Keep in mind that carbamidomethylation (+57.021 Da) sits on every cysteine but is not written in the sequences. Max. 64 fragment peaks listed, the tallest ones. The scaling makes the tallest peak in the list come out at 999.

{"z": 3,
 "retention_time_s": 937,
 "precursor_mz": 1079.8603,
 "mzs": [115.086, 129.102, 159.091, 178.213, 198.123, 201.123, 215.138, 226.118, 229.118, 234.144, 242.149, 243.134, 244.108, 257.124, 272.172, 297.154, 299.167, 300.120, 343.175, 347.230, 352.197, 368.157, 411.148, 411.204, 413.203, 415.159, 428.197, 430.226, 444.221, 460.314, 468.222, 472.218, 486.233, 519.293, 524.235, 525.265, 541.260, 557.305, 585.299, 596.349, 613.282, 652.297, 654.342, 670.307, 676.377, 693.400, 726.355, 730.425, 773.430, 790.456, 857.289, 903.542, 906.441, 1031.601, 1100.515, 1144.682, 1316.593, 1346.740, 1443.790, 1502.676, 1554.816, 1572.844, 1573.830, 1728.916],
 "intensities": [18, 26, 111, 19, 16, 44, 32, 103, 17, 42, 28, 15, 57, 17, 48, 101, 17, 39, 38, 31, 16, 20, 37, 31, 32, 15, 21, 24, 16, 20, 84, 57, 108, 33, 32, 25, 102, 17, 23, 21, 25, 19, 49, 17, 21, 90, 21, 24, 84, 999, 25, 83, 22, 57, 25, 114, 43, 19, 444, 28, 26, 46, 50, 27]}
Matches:
1) DLPQAMGQLQQQLNGLSVSEGHDSEDILSK	90%
Modified residues: none
Calculated mass: 3236.5619 Da
Mass error: -0.9 ppm
Matched intensity: 8%
Residues the ladder does not order: D1-L2, P3-A5, M6-L16, S17-V18, S19-E20, G21-H22, D23-D26, S29-K30
Assigned peaks: [(129.10, "y1-H2O"), (201.12, "a2"), (229.12, "b2"), (234.14, "y2"), (347.23, "y3"), (460.31, "y4"), (525.27, "b5"), (906.44, "y8"), (1100.52, "y10"), (1316.59, "y12"), (1502.68, "y14")]

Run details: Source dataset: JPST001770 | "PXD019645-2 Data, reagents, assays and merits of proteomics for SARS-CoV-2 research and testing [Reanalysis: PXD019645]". Protease for the digest: trypsin. The data come from Orbitrap Fusion Lumos.